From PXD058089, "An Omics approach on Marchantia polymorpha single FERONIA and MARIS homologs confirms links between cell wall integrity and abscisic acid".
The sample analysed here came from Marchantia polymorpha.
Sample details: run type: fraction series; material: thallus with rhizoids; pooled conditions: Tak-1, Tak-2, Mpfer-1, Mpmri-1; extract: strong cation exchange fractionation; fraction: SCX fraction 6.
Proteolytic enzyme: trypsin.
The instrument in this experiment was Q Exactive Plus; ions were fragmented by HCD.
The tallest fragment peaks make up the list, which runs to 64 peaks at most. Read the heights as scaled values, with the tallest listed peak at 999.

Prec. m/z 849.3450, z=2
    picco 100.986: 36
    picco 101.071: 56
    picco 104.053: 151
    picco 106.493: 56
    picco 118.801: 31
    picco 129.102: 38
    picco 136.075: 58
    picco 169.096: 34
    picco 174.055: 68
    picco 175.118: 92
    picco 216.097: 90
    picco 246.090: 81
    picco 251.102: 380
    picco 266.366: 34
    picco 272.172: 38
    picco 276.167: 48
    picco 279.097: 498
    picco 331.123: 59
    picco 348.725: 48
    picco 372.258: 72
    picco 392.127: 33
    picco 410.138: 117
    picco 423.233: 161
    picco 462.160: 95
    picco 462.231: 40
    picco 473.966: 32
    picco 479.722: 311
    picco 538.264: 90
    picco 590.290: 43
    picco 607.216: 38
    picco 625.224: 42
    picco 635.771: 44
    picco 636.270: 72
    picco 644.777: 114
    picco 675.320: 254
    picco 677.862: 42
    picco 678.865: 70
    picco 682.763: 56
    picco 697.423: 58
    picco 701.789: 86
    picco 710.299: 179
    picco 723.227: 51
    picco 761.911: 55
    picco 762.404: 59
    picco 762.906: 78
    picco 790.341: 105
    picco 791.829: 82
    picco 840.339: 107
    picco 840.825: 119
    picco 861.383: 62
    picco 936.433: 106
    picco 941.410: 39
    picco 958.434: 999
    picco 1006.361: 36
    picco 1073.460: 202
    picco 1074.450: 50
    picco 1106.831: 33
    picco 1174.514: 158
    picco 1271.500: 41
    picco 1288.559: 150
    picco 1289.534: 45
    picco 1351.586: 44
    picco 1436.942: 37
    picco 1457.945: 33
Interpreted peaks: 175.118 -> y1, 276.167 -> y2, 423.233 -> y3, 538.264 -> y4, 675.320 -> y5, 790.341 -> y6, 861.383 -> y7, 958.434 -> y8, 479.722 -> y8++, 1073.460 -> y9, 1174.514 -> y10, 1288.559 -> y11, 644.777 -> y11++, 710.299 -> y12++, 791.829 -> y13++, 279.097 -> b2, 410.138 -> b3, 625.224 -> b5, 941.410 -> y8-NH3, 635.771 -> y11-H2O++, 636.270 -> y11-NH3++, 701.789 -> y12-NH3++, 392.127 -> b3-H2O, 607.216 -> b5-H2O, 723.227 -> b6-NH3, 251.102 -> a2, 840.339 -> precursor-H2O++, 840.825 -> precursor-NH3++, 169.096 -> internal-PA, 216.097 -> internal-NT, 246.090 -> internal-MN, 331.123 -> internal-NTD, 462.160 -> internal-MNTD, 104.053 -> immonium M, 136.075 -> immonium Y
Leading candidate: DYMNTDPADHDFTR [almost certain]
Elemental formula: C71H100N20O27S | Calculated mass: 1696.6787 Da | Mass error: -1.9 ppm | Intensity explained: 78% | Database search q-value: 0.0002 | Precursor neutral mass: 1696.675 Da | Order taken from the database: none